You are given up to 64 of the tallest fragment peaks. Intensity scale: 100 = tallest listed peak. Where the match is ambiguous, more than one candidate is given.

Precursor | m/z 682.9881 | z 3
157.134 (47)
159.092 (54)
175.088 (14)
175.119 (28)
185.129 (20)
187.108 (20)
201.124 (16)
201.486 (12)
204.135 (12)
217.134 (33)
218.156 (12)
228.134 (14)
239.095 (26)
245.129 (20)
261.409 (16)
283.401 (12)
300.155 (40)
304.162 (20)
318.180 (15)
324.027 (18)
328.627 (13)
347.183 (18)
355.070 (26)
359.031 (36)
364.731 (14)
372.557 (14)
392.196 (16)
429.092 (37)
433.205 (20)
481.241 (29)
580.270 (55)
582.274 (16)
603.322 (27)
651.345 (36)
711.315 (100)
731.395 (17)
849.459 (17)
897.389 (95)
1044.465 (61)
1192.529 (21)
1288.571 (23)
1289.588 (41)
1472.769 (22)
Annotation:
| m/z | ion |
|---|---|
| 175.119 | y1 +R |
| 304.162 | y2 +E |
| 433.205 | y3 +E |
| 580.270 | y4 +F |
| 711.315 | y5 +M |
| 897.389 | y6 +W |
| 1044.465 | y7 +F |
| 1288.571 | y9 +PF |
| 185.129 | b2 +AL |
| 300.155 | b3 +D |
| 157.134 | a2 |
| 217.134 | int(PF-CO) |
| 228.134 | int(VGA) |
| 245.129 | int(PF) |
| 392.196 | int(PFF) |
| 159.092 | immonium W |
Putative peptide: ALDVGAMTPFFWMFEER
Confidence in the match: confident
Chemical formula: C96H135N21O25S2 | Intensity explained: 54% | Bond coverage: 10 of 16 | Specificity: one end was not made by the enzyme | Residues the ladder does not order: A1-L2, V4-T8, P9-F10

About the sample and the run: Peptides were produced with trypsin as the protease. The experiment used HCD for fragmentation.